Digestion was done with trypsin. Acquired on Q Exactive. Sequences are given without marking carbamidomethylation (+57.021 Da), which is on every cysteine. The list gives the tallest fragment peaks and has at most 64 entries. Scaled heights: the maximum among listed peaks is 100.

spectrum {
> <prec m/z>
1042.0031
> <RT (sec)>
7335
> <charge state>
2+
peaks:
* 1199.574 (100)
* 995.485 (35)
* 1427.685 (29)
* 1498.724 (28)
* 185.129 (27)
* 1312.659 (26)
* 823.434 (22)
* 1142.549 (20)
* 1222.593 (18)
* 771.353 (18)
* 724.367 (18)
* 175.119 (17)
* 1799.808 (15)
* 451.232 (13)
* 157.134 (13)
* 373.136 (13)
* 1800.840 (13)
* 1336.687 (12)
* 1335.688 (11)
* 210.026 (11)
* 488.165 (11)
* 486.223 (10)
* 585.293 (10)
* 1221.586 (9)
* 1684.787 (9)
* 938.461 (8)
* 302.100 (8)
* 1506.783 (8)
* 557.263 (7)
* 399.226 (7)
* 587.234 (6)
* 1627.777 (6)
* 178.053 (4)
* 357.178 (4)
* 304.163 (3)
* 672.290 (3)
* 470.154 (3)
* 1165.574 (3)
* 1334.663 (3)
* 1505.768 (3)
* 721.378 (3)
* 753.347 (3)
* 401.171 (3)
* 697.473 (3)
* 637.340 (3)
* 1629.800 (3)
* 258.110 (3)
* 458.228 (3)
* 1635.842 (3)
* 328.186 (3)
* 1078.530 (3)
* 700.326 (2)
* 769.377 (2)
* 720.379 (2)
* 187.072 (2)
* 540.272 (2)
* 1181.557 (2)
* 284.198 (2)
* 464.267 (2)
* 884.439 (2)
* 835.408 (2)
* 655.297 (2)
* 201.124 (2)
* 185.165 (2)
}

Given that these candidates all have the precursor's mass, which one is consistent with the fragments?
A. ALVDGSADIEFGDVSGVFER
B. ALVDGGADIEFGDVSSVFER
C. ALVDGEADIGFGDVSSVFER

Selected: C, ALVDGEADIGFGDVSSVFER.

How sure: very high, 99%
Peaks accounted for: 1199.574 -> y11, 995.485 -> y9, 1427.685 -> y13, 1498.724 -> y14, 185.129 -> b2, 1312.659 -> y12, 823.434 -> y7, 1142.549 -> y10, 771.353 -> b8, 724.367 -> y6, 175.119 -> y1, 1799.808 -> y17, 451.232 -> y3, 157.134 -> a2, 373.136 -> internal DGEA, 585.293 -> b6, 1684.787 -> y16, 938.461 -> y8, 302.100 -> internal DGE, 399.226 -> b4, 1627.777 -> y15, 357.178 -> internal ADIG, 304.163 -> y2, 753.347 -> b8-18, 401.171 -> internal VDGE, 258.110 -> internal GEA, 328.186 -> internal LVD, 187.072 -> internal GE, 1181.557 -> y11-18, 284.198 -> b3, 884.439 -> b9